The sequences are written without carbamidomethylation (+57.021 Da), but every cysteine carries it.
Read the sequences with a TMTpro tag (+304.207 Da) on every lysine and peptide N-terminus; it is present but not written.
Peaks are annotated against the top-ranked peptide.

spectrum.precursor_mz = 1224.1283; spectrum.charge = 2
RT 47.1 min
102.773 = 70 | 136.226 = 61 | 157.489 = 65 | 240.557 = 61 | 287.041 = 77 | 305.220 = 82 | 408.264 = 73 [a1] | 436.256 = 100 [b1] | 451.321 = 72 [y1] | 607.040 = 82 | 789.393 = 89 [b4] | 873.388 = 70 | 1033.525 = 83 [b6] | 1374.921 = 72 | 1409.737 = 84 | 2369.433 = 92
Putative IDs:
- MHESLMLFDSICNNK [90%]
PTMs: only the fixed ones
Elemental formula: C93[13C]14H173N23[15N]4O31S3
Mass error: +4.8 ppm
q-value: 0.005
Source protein: Guanine nucleotide-binding protein G(o) subunit alpha (Gnao1, P18872)
Observed mass: 2446.242 Da

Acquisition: Taxonomy: Mus musculus. Sample conditions: material: medial prefrontal cortex. Digestion was done with trypsin. Spectra were acquired on Orbitrap Fusion Lumos.